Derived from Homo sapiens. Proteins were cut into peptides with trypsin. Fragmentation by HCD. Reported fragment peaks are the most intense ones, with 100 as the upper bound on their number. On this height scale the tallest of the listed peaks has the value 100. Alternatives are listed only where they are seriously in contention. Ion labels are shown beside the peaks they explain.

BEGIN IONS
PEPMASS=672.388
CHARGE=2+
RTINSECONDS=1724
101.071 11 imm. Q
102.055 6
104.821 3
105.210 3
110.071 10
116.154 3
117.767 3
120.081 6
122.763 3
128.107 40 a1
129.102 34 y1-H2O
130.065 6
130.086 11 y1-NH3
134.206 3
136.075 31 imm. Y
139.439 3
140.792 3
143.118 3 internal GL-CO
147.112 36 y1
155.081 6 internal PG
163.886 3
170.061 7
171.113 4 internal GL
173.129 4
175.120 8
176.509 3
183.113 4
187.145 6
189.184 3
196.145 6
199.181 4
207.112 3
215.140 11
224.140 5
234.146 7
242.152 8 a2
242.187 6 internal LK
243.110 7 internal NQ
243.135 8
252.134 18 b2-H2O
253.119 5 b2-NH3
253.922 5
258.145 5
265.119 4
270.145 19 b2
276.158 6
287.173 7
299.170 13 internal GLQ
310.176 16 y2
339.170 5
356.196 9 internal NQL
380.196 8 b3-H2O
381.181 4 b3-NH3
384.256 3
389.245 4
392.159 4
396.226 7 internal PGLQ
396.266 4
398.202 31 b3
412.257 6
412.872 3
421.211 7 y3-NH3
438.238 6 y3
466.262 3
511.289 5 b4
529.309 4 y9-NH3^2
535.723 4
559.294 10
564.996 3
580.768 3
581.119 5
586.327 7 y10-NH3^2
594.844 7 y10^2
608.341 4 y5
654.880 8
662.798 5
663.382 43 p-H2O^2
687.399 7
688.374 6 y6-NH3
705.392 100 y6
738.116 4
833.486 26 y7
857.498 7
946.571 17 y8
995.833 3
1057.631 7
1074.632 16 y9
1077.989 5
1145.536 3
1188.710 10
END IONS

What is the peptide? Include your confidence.
(ac)-LNQLKPGLQYK [99%]